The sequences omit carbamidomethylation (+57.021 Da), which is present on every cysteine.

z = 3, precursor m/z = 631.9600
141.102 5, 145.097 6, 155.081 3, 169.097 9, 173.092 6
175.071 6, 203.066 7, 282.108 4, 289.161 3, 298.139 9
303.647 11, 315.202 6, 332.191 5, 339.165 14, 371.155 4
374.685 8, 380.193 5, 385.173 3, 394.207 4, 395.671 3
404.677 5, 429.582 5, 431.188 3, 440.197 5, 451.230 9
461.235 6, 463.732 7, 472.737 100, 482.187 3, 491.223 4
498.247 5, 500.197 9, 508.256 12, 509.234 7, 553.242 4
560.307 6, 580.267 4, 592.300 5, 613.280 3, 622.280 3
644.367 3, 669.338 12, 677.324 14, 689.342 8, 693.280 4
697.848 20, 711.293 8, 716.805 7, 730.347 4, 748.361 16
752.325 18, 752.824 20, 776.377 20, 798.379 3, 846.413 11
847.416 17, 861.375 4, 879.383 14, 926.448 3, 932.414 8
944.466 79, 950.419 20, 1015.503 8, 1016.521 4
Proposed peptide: DSPAEGPGPAAPASEVEGQK
Posterior probability: 0.90
Monoisotopic mass: 1892.8752 Da
Bond coverage: 13 of 19
Protein match: C-Jun-amino-terminal kinase-interacting protein 3 (MAPK8IP3, Q9UPT6)
Protein positions: 1259-1278
Organism: Homo sapiens
Precursor neutral mass: 1892.858 Da
Stretches of unproven order: D1-S2, P3-A4, P7-G8, P9-A10, G18-K20
Ion assignments:
y3	332.191
y4	461.235
y5	560.307
y6	689.342
y7	776.377
y8	847.416
y9	944.466
y9(2+)	472.737
y10	1015.503
y10(2+)	508.256
y12(2+)	592.300
y14(2+)	669.338
y15(2+)	697.848
y18(2+)	846.413
b2	203.066
b4	371.155
b5	500.197
b8	711.293
b10	879.383
b11	950.419
y9-H2O	926.448
y9-H2O(2+)	463.732
b3-H2O	282.108
b5-H2O	482.187
b8-H2O	693.280
b10-H2O	861.375
b11-H2O	932.414
a2	175.071
int(PA-CO)	141.102
int(GP)	155.081
int(PA)	169.097
int(PAE)	298.139
int(SPAE)	385.173
int(PGPAA)	394.207
int(PAEGPG)	509.234
int(PASEVE)	613.280

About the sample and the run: Organism: Homo sapiens. Fragmentation = HCD.